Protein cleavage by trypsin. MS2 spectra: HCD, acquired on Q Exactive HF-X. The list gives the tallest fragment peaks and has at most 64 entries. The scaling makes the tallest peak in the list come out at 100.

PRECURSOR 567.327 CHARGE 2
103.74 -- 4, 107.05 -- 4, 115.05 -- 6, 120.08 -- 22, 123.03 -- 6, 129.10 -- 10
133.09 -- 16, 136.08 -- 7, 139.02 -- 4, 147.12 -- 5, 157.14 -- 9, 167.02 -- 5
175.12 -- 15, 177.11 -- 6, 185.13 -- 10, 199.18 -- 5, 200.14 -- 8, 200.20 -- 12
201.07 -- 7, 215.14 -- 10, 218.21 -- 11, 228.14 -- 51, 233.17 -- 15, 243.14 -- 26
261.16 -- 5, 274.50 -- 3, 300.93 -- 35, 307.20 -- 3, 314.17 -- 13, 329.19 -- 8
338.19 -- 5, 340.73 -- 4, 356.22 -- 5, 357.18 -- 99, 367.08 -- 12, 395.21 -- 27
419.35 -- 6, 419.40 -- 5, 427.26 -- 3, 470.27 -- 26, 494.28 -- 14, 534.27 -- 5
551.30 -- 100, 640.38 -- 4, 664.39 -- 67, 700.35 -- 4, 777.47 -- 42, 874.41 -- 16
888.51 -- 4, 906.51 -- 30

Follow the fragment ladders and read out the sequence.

In neutral form, the 2+ precursor at m/z 567.327 has a mass of 1132.639 Da.

y-ion ladder, read starting at the C-terminus, from H2O plus a proton (19.018):
y1 175.12: +156.10 = R
y2 338.19: +163.07 = Y
y3 395.21: +57.02 = G
y4 494.28: +99.07 = V
y5 551.30: +57.02 = G
y6 664.39: +113.09 = L/I
y7 777.47: +113.08 = L/I
y8 906.51: +129.04 = E
Last y -> MH+ (whole peptide): 227.14 = tentatively A + R, or L/I + N, or Q + V, order unknown

b-ion series, N-terminus onward, starting at 1.007 (a proton):
b(n) 115.05: +114.04 = a gap consistent with N, or G + G
b(n) 228.14: +113.09 = L/I
b(n) 357.18: +129.04 = E
b(n) 470.27: +113.09 = L/I
b(n) 640.38: +170.11 = tentatively A + V, or G + L/I, order unknown

These steps get as far as (114.04 Da)LELLGVGYR, leaving the gaps open. Mass does not tell L from I, so L stands for either.

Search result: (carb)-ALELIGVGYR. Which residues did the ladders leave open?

Gap 114.04 -> (carb)-A (114.043)
Calculated mass 1132.624 Da; observed 1132.639 Da.

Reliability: probable
Interpreted peaks:
  175.12 y(1)
  338.19 y(2)
  395.21 y(3)
  494.28 y(4)
  551.30 y(5)
  664.39 y(6)
  777.47 y(7)
  906.51 y(8)
  115.05 b(1)
  228.14 b(2)
  357.18 b(3)
  470.27 b(4)
  640.38 b(6)
  534.27 y(5)-NH3
  200.14 a(2)
  329.19 a(3)
  215.14 internal LE-CO
  243.14 internal LE
  356.22 internal LEL
  136.08 immonium Y